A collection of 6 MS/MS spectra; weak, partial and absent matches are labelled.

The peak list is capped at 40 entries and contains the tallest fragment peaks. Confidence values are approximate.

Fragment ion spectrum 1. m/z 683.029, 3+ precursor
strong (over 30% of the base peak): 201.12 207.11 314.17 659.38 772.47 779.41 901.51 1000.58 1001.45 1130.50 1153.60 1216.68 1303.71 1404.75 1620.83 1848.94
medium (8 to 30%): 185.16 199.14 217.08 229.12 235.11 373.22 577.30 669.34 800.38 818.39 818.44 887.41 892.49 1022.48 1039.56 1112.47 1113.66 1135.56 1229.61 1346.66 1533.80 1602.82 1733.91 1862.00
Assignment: unknown

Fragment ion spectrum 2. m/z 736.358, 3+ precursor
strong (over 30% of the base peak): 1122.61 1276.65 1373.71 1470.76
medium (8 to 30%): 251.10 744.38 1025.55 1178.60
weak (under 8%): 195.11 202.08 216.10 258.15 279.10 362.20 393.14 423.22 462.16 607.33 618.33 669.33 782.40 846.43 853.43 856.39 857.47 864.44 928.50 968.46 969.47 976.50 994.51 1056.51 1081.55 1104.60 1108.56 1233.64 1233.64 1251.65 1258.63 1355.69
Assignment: unknown

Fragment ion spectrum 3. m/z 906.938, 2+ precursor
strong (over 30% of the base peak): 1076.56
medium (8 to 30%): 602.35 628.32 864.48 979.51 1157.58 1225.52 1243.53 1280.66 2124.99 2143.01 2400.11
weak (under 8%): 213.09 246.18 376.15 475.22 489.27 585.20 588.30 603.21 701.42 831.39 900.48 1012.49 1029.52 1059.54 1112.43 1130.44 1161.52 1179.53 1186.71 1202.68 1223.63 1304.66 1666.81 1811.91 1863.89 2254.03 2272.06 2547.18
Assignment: none found

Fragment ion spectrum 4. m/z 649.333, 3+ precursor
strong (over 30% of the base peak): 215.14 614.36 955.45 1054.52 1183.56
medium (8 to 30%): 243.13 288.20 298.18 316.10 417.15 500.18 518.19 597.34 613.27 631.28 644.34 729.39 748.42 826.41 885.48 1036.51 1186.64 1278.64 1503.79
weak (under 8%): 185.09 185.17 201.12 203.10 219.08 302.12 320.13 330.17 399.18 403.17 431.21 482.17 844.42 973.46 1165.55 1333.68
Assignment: unassigned

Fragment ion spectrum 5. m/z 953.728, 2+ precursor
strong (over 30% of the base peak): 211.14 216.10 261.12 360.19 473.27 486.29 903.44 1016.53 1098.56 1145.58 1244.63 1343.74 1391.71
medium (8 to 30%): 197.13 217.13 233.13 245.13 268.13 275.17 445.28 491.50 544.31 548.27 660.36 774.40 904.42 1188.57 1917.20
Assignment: unidentified

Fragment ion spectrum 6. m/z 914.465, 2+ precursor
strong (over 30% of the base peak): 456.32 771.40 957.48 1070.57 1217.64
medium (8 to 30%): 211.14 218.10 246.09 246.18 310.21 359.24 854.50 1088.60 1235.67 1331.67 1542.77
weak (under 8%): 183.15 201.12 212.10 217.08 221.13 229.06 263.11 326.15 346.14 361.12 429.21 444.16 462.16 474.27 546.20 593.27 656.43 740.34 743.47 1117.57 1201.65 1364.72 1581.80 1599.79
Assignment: unknown

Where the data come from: The material is from Saccharomyces cerevisiae. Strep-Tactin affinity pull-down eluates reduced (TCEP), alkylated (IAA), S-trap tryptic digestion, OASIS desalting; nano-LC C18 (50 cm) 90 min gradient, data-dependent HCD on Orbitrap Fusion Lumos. Digestion of the proteins employed trypsin. MS instrument: Orbitrap Fusion Lumos. Fragments with a clear isotope pattern were recalculated as singly charged ions.